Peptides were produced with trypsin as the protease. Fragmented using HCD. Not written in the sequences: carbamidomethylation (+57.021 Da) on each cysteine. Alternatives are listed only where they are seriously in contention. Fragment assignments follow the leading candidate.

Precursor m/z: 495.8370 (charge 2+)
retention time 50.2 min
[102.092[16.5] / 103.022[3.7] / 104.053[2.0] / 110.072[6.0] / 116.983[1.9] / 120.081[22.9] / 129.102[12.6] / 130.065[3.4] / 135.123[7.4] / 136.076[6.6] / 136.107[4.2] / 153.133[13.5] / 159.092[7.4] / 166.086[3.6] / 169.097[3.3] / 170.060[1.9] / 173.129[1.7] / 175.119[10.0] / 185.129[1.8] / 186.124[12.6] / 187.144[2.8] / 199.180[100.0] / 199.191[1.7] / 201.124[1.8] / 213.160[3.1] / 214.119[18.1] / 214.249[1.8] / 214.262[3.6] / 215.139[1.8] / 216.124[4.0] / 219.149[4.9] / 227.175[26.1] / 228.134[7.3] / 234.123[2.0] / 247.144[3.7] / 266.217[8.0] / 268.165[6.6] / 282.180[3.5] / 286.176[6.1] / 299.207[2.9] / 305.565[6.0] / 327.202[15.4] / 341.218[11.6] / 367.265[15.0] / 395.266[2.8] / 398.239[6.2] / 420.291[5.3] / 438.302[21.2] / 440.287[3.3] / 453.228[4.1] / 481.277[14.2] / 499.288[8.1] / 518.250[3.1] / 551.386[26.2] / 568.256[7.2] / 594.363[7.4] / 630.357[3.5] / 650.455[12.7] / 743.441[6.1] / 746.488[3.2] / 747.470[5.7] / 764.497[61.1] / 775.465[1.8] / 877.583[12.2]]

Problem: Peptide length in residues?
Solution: It has 9 residues.

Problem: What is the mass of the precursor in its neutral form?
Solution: 989.659 Da; that is (m/z − 1.00728) times 2.

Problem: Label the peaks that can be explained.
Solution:
ion	m/z
y1 +K[+6.0201]	153.133
y2 +I	266.217
y3 +T	367.265
y4 +A	438.302
y5 +L	551.386
y6 +V	650.455
y7 +N	764.497
y8 +L	877.583
b2 +LL	227.175
b3 +N	341.218
b4 +V	440.287
y1-H2O	135.123
y1-NH3	136.107
y4-H2O	420.291
y7-H2O	746.488
y7-NH3	747.470
a2	199.180
internal LA	185.129
internal NV-CO	186.124
internal TI-CO	187.144
internal VL	213.160
internal NV	214.119
internal TI	215.139
internal LN	228.134
internal LAT-H2O	268.165
internal LAT	286.176
internal LNV	327.202
internal NVLA	398.239

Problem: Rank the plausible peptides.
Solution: LLNVLATIK[+6.0201]
Confidence in the match: 99%

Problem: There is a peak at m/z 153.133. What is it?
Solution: Peak m/z 153.133 -> y1: the last residue (K), charge 1+.

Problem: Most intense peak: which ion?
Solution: For m/z 199.180, the assignment is a2: the first 2 residues (LL), charge 1+, minus CO.